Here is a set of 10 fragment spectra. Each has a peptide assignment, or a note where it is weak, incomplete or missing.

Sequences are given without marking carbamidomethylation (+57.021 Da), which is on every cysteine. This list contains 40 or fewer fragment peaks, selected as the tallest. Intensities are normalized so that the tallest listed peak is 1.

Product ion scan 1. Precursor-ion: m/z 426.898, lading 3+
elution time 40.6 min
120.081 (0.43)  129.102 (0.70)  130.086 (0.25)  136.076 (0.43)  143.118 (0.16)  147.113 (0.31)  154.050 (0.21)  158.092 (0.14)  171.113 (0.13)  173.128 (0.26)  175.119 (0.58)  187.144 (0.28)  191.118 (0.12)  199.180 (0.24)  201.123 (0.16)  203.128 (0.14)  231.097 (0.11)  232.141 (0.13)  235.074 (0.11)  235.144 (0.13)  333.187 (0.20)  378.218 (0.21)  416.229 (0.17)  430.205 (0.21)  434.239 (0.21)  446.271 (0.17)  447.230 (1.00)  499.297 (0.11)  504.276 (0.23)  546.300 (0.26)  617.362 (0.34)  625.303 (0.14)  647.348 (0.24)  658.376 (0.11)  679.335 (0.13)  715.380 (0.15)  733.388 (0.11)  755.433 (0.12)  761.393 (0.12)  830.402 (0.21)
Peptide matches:
- KAFSPTTVNTGR (0.99)
Explained peaks:
120.08 F immonium
158.09 y1-NH3+
173.13 internal-TV-CO
175.12 y1+
201.12 internal-TV
232.14 y2+
333.19 y3+
416.23 b4-H2O+
430.21 y4-NH3+
434.24 b4+
447.23 y4+
546.30 y5+
647.35 y6+
715.38 b7-H2O+
733.39 b7+

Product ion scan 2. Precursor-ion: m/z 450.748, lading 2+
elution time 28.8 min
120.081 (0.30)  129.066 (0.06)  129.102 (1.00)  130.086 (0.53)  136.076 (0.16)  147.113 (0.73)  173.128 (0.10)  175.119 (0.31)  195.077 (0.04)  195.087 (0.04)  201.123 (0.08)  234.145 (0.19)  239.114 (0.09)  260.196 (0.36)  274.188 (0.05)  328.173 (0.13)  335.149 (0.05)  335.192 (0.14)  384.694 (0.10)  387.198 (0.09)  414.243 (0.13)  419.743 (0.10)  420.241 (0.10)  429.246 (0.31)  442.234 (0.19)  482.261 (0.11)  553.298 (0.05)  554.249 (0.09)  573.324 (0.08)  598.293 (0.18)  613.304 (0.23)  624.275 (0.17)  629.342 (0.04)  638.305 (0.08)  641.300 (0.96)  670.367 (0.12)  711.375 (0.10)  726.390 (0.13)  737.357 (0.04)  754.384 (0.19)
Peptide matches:
- (carb)-QRPSEIK (0.80)
- something else (0.20)
Explained peaks:
129.10 y1-H2O+
130.09 y1-NH3+
147.11 y1+
260.20 y2+
328.17 b2+
442.23 prec-NH3++
573.32 y5+
613.30 a5+
624.28 b5-NH3+
641.30 b5+
726.39 a6+
737.36 b6-NH3+
754.38 b6+

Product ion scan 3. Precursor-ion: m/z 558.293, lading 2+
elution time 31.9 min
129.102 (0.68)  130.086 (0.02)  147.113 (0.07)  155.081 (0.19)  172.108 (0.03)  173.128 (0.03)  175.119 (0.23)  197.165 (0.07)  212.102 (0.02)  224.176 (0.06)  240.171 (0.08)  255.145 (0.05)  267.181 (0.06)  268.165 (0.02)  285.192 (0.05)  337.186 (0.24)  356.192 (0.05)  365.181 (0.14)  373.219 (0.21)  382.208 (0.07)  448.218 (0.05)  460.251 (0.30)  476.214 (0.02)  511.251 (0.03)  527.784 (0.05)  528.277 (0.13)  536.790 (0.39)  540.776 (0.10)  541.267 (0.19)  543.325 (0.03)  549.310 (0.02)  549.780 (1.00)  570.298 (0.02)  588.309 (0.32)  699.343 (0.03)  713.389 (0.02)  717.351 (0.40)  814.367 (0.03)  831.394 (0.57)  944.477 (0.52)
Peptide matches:
- (carb)-KLNEQSPTR (0.90)
Explained peaks:
172.11 b1+
175.12 y1+
267.18 b2-H2O+
268.17 b2-NH3+
285.19 b2+
356.19 y3-NH3+
373.22 y3+
382.21 b3-NH3+
460.25 y4+
511.25 b4-NH3+
528.28 b4+
549.78 prec-NH3++
570.30 y5-H2O+
588.31 y5+
699.34 y6-H2O+
717.35 y6+
814.37 y7-NH3+
831.39 y7+
944.48 y8+

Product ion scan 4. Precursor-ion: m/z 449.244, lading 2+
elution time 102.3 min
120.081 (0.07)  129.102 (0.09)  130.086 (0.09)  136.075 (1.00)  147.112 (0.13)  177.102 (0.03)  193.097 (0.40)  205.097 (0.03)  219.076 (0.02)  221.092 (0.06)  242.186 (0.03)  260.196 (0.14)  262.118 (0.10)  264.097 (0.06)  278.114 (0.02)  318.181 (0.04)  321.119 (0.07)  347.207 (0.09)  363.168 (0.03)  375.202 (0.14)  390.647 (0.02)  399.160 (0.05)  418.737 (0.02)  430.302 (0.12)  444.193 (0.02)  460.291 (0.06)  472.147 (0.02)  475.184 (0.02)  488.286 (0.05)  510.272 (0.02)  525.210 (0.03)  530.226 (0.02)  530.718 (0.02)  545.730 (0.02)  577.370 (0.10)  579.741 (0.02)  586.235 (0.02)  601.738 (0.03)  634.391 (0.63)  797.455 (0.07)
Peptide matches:
- (carb)-GYGFGLIK (0.90)
Explained peaks:
120.08 F immonium
129.10 y1-H2O+
130.09 y1-NH3+
136.08 Y immonium
147.11 y1+
177.10 internal-GF-CO
193.10 internal-YG-CO
205.10 internal-GF
221.09 internal-YG
242.19 y2-H2O+
260.20 y2+
262.12 internal-GFG
264.10 b2+
318.18 internal-FGL
321.12 b3+
375.20 internal-GFGL
430.30 y4+
525.21 b5+
577.37 y5+
634.39 y6+
797.46 y7+

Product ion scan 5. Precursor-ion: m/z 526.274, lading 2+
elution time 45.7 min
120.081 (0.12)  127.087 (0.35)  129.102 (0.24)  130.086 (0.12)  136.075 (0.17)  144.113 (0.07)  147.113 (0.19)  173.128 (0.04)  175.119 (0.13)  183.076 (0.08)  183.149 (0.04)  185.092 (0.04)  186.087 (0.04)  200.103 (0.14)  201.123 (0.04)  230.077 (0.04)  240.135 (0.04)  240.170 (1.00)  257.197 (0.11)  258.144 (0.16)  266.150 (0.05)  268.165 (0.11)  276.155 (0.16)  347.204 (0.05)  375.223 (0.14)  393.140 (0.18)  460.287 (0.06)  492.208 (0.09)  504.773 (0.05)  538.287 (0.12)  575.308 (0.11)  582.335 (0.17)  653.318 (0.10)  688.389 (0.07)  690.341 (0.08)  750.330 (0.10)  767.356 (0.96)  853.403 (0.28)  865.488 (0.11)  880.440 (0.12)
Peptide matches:
- (carb)-KINDYVEK (0.80)
- K(carb)INDYVEK (0.10)
These differ only in where the modification sits.
Explained peaks, taking the likeliest candidate:
129.10 y1-H2O+
130.09 y1-NH3+
136.08 Y immonium
144.11 a1+
147.11 y1+
230.08 internal-ND
257.20 a2+
258.14 y2-H2O+
268.17 b2-NH3+
276.16 y2+
375.22 y3+
393.14 internal-NDY
492.21 internal-NDYV
538.29 y4+
653.32 y5+
750.33 y6-NH3+
767.36 y6+
880.44 y7+

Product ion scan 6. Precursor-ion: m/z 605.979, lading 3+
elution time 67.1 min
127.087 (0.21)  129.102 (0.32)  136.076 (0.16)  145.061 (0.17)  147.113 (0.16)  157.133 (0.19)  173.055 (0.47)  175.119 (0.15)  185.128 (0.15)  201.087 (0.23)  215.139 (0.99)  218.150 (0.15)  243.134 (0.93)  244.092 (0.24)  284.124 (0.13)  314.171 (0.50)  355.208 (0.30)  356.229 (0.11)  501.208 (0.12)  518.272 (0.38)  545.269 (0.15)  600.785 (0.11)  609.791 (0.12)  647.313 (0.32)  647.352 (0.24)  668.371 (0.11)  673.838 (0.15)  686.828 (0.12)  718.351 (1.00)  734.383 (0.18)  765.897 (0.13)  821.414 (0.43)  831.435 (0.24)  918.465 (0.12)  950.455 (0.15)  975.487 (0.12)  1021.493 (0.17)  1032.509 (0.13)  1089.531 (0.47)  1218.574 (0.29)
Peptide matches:
- LEALK(carb)EGGGSLAEYHAK (0.60)
- (carb)-LEALKEGGGSLAEYHAK (0.25)
- something else (0.15)
These differ only in where the modification sits.
Explained peaks, taking the likeliest candidate:
129.10 y1-H2O+
136.08 Y immonium
145.06 internal-GS
147.11 y1+
157.13 internal-AL-CO
185.13 internal-AL
201.09 internal-EA
215.14 a2+
218.15 y2+
243.13 b2+
244.09 internal-EGG
314.17 b3+
355.21 y3+
356.23 internal-ALK(carb)
501.21 internal-AEYH
518.27 y4+
545.27 y11++
600.79 y12-H2O++
609.79 y12++
647.31 y5+
686.83 y13-NH3++
718.35 y6+
831.44 y7+
918.47 y8+
975.49 y9+
1032.51 y10+
1089.53 y11+
1218.57 y12+

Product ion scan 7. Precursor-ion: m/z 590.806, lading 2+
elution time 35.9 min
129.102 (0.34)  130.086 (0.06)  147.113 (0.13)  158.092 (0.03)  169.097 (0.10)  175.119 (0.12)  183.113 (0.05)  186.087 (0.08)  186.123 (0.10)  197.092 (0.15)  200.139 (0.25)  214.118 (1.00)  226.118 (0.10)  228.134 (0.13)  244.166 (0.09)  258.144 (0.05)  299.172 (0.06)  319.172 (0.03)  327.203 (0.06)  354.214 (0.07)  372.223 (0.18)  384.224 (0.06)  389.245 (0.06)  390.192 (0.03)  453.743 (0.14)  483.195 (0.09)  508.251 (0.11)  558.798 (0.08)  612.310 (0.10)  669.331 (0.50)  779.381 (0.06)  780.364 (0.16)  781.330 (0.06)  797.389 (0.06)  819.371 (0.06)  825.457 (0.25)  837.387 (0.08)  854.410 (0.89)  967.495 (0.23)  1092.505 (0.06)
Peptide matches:
- VNIGQGSH(ox)PQK (0.75)
- something else (0.25)
Explained peaks:
129.10 y1-H2O+
130.09 y1-NH3+
147.11 y1+
158.09 internal-GQ-CO
186.09 internal-GQ
186.12 a2+
197.09 b2-NH3+
200.14 internal-NI-CO
214.12 b2+
226.12 internal-PQ
228.13 internal-NI
258.14 y2-NH3+
299.17 internal-IGQ
327.20 b3+
354.21 y3-H2O+
372.22 y3+
384.22 b4+
390.19 y7-H2O++
508.25 y4-NH3+
612.31 y5+
669.33 y6+
779.38 y7-H2O+
780.36 y7-NH3+
797.39 y7+
837.39 y8-NH3+
854.41 y8+
967.50 y9+

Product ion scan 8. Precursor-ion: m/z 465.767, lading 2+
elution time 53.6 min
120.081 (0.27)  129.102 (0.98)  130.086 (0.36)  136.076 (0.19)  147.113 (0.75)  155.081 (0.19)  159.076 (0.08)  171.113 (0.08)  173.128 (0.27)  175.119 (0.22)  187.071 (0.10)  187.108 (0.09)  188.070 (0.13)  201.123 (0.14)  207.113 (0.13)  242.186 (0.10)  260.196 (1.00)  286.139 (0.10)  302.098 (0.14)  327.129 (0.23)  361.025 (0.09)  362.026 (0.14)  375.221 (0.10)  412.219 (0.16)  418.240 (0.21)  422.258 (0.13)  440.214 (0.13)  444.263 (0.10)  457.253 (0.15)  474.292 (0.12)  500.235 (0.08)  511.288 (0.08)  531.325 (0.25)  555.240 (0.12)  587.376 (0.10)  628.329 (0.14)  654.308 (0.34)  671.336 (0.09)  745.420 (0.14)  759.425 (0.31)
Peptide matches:
- (carb)-KGDIVDIK (0.90)
Explained peaks:
129.10 y1-H2O+
130.09 y1-NH3+
147.11 y1+
242.19 y2-H2O+
260.20 y2+
286.14 internal-GDI
327.13 b3-NH3+
375.22 y3+
440.21 b4-NH3+
457.25 prec-NH3++
474.29 y4+
587.38 y5+
654.31 b6-NH3+
671.34 b6+
759.43 y7+

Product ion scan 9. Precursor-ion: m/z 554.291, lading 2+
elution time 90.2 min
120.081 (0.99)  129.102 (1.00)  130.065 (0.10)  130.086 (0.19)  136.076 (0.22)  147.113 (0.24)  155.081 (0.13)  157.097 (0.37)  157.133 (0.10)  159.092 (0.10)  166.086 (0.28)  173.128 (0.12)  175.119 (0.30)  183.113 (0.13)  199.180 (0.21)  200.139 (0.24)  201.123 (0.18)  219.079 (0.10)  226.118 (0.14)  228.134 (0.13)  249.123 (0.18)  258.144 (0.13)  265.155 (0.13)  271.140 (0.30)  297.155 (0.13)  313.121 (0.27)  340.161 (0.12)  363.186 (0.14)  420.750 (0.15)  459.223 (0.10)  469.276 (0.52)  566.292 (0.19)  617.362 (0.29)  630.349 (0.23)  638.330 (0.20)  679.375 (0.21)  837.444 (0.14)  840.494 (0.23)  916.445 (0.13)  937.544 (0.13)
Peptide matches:
- (carb)-LNSAIIYDR (0.90)
Explained peaks:
129.10 a1+
136.08 Y immonium
157.10 b1+
175.12 y1+
271.14 b2+
340.16 b3-H2O+
566.29 y4+
679.38 y5+
837.44 y7+
916.45 b8-NH3+

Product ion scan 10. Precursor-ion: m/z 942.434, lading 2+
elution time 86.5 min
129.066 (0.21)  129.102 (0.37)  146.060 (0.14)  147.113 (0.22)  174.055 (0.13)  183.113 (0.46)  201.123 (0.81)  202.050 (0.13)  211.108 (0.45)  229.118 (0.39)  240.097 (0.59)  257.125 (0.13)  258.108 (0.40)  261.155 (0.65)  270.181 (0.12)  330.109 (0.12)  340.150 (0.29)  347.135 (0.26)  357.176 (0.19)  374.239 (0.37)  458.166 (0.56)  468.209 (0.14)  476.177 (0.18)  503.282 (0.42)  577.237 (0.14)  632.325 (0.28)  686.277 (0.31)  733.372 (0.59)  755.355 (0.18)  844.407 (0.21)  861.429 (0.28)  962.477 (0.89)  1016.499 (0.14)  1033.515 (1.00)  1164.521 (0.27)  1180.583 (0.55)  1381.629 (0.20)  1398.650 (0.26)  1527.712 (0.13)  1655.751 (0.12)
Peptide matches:
- EVEQW(diox)FATQTEELNK (0.90)
Explained peaks:
129.10 y1-H2O+
147.11 y1+
201.12 a2+
211.11 b2-H2O+
229.12 b2+
240.10 internal-EQ-H2O
258.11 internal-EQ
261.16 y2+
340.15 b3-H2O+
347.14 internal-QW(diox)
357.18 internal-VEQ
374.24 y3+
458.17 internal-EQW(diox)-H2O
468.21 b4-H2O+
476.18 internal-EQW(diox)
503.28 y4+
632.33 y5+
686.28 b5-H2O+
733.37 y6+
844.41 y7-NH3+
861.43 y7+
962.48 y8+
1033.52 y9+
1180.58 y10+
1381.63 y11-NH3+
1398.65 y11+
1655.75 y13+

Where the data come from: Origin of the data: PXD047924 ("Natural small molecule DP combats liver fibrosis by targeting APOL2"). Sample organism: Homo sapiens. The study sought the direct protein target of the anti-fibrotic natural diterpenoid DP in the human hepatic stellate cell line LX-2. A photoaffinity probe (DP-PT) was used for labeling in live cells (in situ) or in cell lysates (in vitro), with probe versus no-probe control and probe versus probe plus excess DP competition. Recorded for this sample: strain: LX-2; material: hepatic stellate cells (live-cell labeling); comparison: 20 µM DP-PT probe versus 20 µM DP-PT probe plus 100 µM DP. Enzymatic digestion was performed using trypsin. MS/MS on Q Exactive, fragmentation by HCD.